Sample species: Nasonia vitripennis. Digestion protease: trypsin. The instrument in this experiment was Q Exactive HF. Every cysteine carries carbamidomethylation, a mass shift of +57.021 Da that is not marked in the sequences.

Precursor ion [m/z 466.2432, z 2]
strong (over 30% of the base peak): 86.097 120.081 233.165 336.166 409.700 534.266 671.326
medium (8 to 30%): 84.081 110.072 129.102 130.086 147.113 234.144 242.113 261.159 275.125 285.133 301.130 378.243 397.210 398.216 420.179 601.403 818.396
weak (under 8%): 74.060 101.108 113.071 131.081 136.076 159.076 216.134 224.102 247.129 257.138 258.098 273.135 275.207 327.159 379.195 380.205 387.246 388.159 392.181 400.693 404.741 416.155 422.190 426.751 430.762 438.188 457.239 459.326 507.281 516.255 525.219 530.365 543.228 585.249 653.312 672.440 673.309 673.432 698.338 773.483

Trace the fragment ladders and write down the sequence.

The precursor, m/z 466.2432 with charge state 2+, has neutral mass 930.472 Da.

y series, read from the C-terminus, starting from water plus a proton (19.018):
y1 147.113: +128.095 = K
y2 234.144: +87.031 = S
y3 397.210: +163.066 = Y
y4 534.266: +137.056 = H
y5 671.326: +137.060 = H
y6 818.396: +147.070 = F
MH+ - last y ion: 113.08 = L/I

In the b series, reading runs from the N-terminus and begins at a proton (1.007):
b2 261.159: +260.152 = a gap that may be F + L/I (this step gives no order)
b3 398.216: +137.057 = H
b5 698.338: +300.122 = a gap that may be H + Y, or N + W (this step gives no order)
Between the last b ion and the whole peptide (MH+ - H2O): 215.13 = a gap that may be K + S (this step gives no order)

The assignment is IFHHYSK, and calculation gives its mass as 930.471 Da. Caveat: nothing in these steps tells L from I.

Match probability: 99%
Labelled peaks: K-NH3 immonium 84.081, L/I immonium 86.097, K immonium 101.108, H immonium 110.072, F immonium 120.081, y1-H2O 129.102, y1-NH3 130.086, Y immonium 136.076, y1 147.113, y2-H2O 216.134, a2 233.165, y2 234.144, internal HH-CO 247.129, internal FH-CO 257.138, b2 261.159, internal HY-CO 273.135, internal HH 275.125, internal FH 285.133, internal HY 301.130, y5-H2O 2+ 327.159, y5 2+ 336.166, y3-H2O 379.195, b3-H2O 380.205, internal HYS 388.159, y3 397.210, b3 398.216, y6-H2O 2+ 400.693, y6 2+ 409.700, internal FHH 422.190, internal HHY 438.188, precursor-H2O 2+ 457.239, y4-H2O 516.255, internal HHYS 525.219, y4 534.266, y5-H2O 653.312, y5 671.326, b5 698.338, y6 818.396